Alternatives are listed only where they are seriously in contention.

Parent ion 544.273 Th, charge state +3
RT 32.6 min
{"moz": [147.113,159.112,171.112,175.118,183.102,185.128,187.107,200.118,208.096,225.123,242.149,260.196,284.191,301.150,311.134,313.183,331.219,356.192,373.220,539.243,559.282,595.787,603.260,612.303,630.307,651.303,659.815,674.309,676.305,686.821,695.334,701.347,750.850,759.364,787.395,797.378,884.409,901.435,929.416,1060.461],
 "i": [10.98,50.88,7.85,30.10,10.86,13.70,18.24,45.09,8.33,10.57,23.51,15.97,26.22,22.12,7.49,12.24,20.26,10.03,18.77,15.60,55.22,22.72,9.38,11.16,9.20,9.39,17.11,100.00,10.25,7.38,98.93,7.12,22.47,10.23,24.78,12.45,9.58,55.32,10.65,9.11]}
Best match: LQAQLMNNANSDRR
Confidence: 99%
Modified residues: none | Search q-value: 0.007
Peaks accounted for:
695.334	y12²⁺
175.118	y1
242.149	b2
595.787	y10²⁺
750.850	y13-NH3²⁺
331.219	y2
659.815	y11²⁺
539.243	y9²⁺
313.183	b3
929.416	y8-NH3
225.123	b2-NH3
759.364	y13²⁺
651.303	y11-NH3²⁺
1060.461	y9-NH3
686.821	y12-NH3²⁺

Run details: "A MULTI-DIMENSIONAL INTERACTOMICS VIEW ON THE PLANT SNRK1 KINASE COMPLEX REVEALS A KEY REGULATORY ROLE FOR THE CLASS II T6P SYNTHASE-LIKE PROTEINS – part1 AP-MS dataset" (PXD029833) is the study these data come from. The sample was taken from Arabidopsis thaliana. Proteins were proteolysed with trypsin.